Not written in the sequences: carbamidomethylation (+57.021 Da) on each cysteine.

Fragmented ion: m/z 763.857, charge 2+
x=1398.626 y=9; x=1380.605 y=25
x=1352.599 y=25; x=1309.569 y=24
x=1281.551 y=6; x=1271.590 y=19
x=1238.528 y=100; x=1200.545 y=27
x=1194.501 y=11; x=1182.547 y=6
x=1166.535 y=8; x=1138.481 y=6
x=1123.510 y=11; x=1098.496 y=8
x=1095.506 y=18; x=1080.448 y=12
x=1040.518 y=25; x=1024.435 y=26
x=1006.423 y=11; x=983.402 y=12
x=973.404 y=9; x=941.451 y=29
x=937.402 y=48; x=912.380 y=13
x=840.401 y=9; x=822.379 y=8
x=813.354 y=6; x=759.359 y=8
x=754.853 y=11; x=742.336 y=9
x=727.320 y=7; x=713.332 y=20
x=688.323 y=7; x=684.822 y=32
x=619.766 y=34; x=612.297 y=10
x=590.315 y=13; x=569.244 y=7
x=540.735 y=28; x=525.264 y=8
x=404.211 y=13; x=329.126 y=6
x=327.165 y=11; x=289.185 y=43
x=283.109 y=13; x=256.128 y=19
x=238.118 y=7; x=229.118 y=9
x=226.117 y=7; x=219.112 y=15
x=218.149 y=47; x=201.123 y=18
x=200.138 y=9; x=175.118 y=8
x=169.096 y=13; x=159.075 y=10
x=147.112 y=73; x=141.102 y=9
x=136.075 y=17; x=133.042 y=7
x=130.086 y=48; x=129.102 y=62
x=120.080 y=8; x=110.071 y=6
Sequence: TGPACVTLDSVDAAK + a sodium ion in place of a proton (+21.982 Da) (site open) (good, 90%)
From protein: Protein disulfide-isomerase (MEDL_49254, A0A8S3TYR7)
Protein positions: 129-143
Organism: Mytilus edulis
Observed mass: 1525.699 Da
Explained peaks:
y1: 147.11
y2: 218.15
y3: 289.19
y4: 404.21
y6: 590.32
y7: 727.32
y8: 840.40
y9: 941.45
y10: 1040.52
y11: 1200.55
y12: 1271.59
y13^2: 684.82
y14^2: 713.33
b2: 159.08
b3: 256.13
b4: 327.17
b9: 937.40
b10: 1024.44
b11: 1123.51
b12: 1238.53
b13: 1309.57
b14: 1380.61
y1-H2O: 129.10
y1-NH3: 130.09
y2-H2O: 200.14
y2-NH3: 201.12
y11-H2O: 1182.55
b3-H2O: 238.12
b10-H2O: 1006.42
a11: 1095.51
a14: 1352.60
precursor-H2O^2: 754.85
int PA-CO: 141.10
int PA: 169.10
int GPA: 226.12
int PAC: 329.13
imm C(cam): 133.04

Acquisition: The origin of the sample is Mytilus edulis. The sample: material: digestive gland mitochondria; extract: phosphoprotein enrichment; treatment: hypoxia-reoxygenation (10 min anoxia, 15 min reoxygenation). The proteins had been digested by trypsin. Instrument of acquisition: Q Exactive.